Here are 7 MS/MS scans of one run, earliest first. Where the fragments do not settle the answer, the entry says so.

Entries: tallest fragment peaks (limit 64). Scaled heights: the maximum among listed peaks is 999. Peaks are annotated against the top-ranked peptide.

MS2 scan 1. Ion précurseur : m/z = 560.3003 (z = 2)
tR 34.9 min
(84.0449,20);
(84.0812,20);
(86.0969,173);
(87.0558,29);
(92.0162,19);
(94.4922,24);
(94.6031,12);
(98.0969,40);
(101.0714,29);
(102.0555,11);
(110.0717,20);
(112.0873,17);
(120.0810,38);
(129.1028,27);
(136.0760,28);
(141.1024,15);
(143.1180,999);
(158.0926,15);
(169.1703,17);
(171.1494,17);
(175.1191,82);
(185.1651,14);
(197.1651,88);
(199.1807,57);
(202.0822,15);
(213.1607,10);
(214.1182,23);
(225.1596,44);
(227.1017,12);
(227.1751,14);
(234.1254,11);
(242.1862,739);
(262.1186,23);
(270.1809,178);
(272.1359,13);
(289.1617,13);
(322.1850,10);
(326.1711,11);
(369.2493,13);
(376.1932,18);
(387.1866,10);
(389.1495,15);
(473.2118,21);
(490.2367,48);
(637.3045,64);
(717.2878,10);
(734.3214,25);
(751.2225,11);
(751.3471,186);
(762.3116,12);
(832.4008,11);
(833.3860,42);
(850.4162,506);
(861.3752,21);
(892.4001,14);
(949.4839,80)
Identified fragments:
y1 175.12
y2 289.16
y3 376.19
y4 490.24
y5 637.30
y6 751.35
y7 850.42
y8 949.48
b2 270.18
b3 369.25
y1-NH3 158.09
y2-NH3 272.14
y4-NH3 473.21
y6-NH3 734.32
y7-H2O 832.40
y7-NH3 833.39
a1 143.12
a2 242.19
int. NS 202.08
int. VN 214.12
int. NF-CO 234.13
int. NF 262.12
immonium L/I 86.10
immonium N 87.06
immonium R-NH3 112.09
immonium F 120.08
Proposed sequence: (cam)-LVVNFNSNR (prob. 0.85)
Modified residues: carbamidomethylation on the N-terminus; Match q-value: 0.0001; Protein: Protein-glutamine gamma-glutamyltransferase 2 (TGM2, A0A0B8RZZ6); Residues: 664-672; Residues the ladder does not order: none

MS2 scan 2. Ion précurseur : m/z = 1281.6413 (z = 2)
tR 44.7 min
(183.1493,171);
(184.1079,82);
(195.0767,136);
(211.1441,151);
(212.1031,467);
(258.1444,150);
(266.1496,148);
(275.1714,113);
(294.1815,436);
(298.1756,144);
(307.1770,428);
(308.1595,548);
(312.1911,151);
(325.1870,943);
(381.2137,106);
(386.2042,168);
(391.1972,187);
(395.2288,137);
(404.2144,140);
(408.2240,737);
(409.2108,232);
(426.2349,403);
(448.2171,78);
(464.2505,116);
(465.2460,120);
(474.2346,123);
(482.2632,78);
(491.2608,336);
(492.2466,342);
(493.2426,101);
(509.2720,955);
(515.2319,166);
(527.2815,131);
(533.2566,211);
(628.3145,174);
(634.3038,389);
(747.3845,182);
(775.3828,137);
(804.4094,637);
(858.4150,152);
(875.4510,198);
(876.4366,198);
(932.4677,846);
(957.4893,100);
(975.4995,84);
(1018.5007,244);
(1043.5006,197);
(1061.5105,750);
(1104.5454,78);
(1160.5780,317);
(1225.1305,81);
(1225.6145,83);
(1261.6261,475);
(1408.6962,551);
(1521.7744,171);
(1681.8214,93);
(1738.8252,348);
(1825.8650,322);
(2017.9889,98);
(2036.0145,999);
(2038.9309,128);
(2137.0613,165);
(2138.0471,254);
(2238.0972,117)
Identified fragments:
y2 275.17
y3 404.21
y4 533.26
y5 634.30
y6 747.38
y7 804.41
y8 875.45
y9 932.47
y10 1061.51
y11 1160.58
y12 1261.63
y13 1408.70
y14 1521.77
y15 1681.82
y16 1738.83
y17 1825.87
y19 2036.01
y19++ 1018.50
y20 2137.06
y21 2238.10
b2 212.10
b3 325.19
b4 426.23
b5 527.28
y2-NH3 258.14
y3-H2O 386.20
y8-NH3 858.42
y10-H2O 1043.50
y19-H2O 2017.99
b2-NH3 195.08
b3-H2O 307.18
b3-NH3 308.16
b4-H2O 408.22
b4-NH3 409.21
b5-H2O 509.27
a2 184.11
int. PL-CO 183.15
int. PL 211.14
int. PLT-H2O 294.18
int. PLS 298.18
int. PLT 312.19
int. PLSGC(cam) 515.23
int. PLSGC(cam)L 628.31
y20 M+1 2138.05
Proposed sequence: NPLTTPLSGC(cam)LFTVEGAGLTEEQK (prob. 0.75)

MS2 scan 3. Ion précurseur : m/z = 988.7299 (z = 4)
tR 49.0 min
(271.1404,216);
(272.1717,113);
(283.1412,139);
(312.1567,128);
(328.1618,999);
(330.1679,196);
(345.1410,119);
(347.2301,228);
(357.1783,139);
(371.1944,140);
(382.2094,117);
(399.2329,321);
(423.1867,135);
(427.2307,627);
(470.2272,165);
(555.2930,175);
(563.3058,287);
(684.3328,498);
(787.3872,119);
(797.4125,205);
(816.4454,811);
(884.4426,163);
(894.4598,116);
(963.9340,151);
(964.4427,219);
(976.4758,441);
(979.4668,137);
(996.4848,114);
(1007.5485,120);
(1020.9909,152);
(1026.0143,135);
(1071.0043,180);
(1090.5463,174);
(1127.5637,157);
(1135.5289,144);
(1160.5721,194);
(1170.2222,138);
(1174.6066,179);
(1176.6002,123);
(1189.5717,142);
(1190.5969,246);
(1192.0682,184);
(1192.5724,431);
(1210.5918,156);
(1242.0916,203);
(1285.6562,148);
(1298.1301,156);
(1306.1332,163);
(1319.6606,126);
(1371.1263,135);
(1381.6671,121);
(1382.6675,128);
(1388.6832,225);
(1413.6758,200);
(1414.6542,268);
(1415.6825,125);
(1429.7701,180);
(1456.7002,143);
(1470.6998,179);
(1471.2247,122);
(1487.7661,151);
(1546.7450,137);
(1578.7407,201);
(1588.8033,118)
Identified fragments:
y3 347.23
y5 563.31
y8 816.45
y9 976.48
y11 1190.60
y12 1319.66
y13 1456.70
y17++ 963.93
y19++ 1071.00
y20++ 1135.53
y21++ 1192.07
y25++ 1413.68
b3 328.16
b4 427.23
b5 555.29
b6 684.33
b7 797.41
b8 884.44
b13 1470.70
b24++ 1381.67
a4 399.23
int. GNV 271.14
int. ELS-H2O 312.16
int. ELS 330.17
int. SEQ 345.14
int. VQE 357.18
int. QEL 371.19
int. PGVTD 470.23
y17++ M+1 964.44
y21++ M+1 1192.57
Proposed sequence: (cam)-VGNVQELSELSEQVLETLHDAM(ox)HETLC(cam)PGVTDISK (prob. 0.65); or (cam)-VGNVQELSELSEQVLETLH(ox)DAMHETLC(cam)PGVTDISK (prob. 0.10)

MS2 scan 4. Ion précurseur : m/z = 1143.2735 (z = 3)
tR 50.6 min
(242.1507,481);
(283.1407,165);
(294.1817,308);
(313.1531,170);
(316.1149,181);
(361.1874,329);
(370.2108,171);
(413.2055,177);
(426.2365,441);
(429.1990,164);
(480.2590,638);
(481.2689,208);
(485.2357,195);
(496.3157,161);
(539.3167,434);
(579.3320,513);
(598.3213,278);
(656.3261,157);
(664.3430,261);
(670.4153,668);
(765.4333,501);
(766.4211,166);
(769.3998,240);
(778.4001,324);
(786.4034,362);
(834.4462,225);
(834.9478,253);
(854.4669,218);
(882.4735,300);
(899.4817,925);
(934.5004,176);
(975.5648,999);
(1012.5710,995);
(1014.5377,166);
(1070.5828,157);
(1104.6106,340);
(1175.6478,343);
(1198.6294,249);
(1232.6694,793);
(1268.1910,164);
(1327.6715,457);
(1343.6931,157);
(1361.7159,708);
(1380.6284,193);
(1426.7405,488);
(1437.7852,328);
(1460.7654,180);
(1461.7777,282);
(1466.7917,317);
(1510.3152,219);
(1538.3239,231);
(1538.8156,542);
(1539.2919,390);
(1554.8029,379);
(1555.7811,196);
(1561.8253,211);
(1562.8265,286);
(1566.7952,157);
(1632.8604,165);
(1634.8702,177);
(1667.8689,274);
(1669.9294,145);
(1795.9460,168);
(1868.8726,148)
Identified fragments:
y2 294.18
y3 480.26
y4 579.33
y6 765.43
y8 975.56
y9 1104.61
y10 1175.65
y11 1232.67
y12 1361.72
y13 1460.77
y14 1561.83
y15 1632.86
b3 370.21
b4 485.24
b5 598.32
b7 786.40
b8 899.48
b9 1012.57
b11 1198.63
b12 1327.67
b12++ 664.34
b13 1426.74
b14 1554.80
b15 1667.87
b15++ 834.45
b16 1795.95
y12-H2O 1343.69
b14-NH3++ 769.40
int. QL 242.15
int. GEE 316.11
int. PSDI 413.21
int. IGEE 429.20
int. PISVV 496.32
b15++ M+1 834.95
y13 M+1 1461.78
y14 M+1 1562.83
Proposed sequence: K(cam)PSDISTIIGEEVQLQATVEGAEPISVVWFK (prob. 0.20); or (cam)-KPSDISTIIGEEVQLQATVEGAEPISVVWFK (prob. 0.20); or KPSD(cam)ISTIIGEEVQLQATVEGAEPISVVWFK (prob. 0.05)

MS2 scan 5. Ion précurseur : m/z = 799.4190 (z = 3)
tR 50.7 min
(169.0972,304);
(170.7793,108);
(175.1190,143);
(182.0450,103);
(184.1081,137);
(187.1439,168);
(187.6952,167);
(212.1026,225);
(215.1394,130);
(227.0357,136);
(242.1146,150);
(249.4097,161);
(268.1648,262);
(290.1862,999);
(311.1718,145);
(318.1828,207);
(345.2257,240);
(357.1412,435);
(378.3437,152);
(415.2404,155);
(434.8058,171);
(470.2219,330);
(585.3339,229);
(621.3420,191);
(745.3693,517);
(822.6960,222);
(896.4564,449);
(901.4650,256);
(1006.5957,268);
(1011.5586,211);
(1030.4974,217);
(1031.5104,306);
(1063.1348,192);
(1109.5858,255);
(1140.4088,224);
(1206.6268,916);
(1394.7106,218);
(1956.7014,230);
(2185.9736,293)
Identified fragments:
y1 175.12
y3 345.23
y5 621.34
y5++ 311.17
y7 896.46
y9 1109.59
y10 1206.63
y12 1394.71
b2 318.18
b3 415.24
b5 585.33
y19-NH3++ 1031.51
a2 290.19
int. PA 169.10
int. PN-CO 184.11
int. PN 212.10
int. PAV 268.16
Proposed sequence: (cam)-LFPAVFAQATSPNVFQFELGR (prob. 0.65)

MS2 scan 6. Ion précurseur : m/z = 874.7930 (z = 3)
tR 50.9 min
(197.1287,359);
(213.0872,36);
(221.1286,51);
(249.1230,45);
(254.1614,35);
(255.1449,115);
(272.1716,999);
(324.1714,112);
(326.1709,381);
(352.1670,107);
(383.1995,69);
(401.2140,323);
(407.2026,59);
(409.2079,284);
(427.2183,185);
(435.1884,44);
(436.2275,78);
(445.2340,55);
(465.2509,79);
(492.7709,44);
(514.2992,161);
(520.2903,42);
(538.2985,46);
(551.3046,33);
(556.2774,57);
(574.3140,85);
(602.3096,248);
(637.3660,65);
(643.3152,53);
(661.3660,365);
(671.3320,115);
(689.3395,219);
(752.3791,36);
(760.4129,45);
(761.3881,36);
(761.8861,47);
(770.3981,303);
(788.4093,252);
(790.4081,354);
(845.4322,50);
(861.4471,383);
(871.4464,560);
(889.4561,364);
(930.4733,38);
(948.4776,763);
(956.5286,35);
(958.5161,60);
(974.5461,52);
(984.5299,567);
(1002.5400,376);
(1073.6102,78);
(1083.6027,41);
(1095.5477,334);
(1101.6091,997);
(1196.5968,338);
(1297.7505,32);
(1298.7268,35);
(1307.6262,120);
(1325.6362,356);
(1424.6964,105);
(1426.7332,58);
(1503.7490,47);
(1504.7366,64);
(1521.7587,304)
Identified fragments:
y2 272.17
y3 401.21
y4 514.30
y5 661.37
y6 790.41
y7 861.45
y8 948.48
y9 1095.55
y10 1196.60
y11 1325.64
y12 1424.70
y13 1521.76
y13++ 761.39
b2 352.17
b3 465.25
b4 602.31
b5 689.34
b6 788.41
b7 889.46
b7++ 445.23
b8 1002.54
b9 1101.61
b9++ 551.30
y2-H2O 254.16
y2-NH3 255.14
y3-H2O 383.20
y8-H2O 930.47
y11-H2O 1307.63
y13-H2O 1503.75
y13-NH3 1504.74
y13-H2O++ 752.38
y17-H2O++ 958.52
b5-H2O 671.33
b6-H2O 770.40
b7-H2O 871.45
b7-H2O++ 436.23
b8-H2O 984.53
b8-H2O++ 492.77
b9-H2O 1083.60
a2 324.17
a4 574.31
a6 760.41
a8 974.55
a9 1073.61
int. VP 197.13
int. TF-CO 221.13
int. TF 249.12
int. PVE 326.17
int. PVET 427.22
int. FSAE 435.19
y13++ M+1 761.89
Proposed sequence: (cam)-FFLHSVTLVPVETFSAEFLEPR (prob. 0.75)

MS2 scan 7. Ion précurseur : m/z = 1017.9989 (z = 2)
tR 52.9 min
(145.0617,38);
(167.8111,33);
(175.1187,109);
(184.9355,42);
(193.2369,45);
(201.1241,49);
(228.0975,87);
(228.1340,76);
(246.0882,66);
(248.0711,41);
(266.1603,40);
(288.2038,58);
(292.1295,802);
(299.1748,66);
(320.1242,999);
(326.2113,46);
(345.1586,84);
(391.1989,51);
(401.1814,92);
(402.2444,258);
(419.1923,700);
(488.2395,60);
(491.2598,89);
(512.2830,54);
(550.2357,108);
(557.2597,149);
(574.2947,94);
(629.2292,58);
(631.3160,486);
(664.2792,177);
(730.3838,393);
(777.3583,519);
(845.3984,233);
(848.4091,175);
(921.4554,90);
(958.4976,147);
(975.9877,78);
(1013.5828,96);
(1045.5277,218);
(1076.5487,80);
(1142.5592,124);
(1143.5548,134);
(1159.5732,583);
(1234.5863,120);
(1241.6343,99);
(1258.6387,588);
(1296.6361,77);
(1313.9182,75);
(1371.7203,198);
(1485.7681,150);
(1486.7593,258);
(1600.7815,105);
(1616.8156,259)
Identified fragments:
y1 175.12
y2 288.20
y3 402.24
y5 574.29
y6 631.32
y7 730.38
y9 958.50
y10 1045.53
y11 1159.57
y12 1258.64
y13 1371.72
y14 1485.77
y15 1616.82
b2 320.12
b3 419.19
b4 550.24
b5 664.28
b6 777.36
b3-H2O 401.18
a1 145.06
a2 292.13
a3 391.20
int. SL 201.12
int. NL 228.13
int. VMN 345.16
y14 M+1 1486.76
Proposed sequence: (cam)-DFVMNLVNSLDVGGDNIR (prob. 0.70)

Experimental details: The material is from Sus scrofa domesticus. Recorded for this sample: material: decellularized heart extracellular matrix hydrogel. The digestion used trypsin. The measurements used Q Exactive HF as the mass spectrometer and HCD for fragmentation.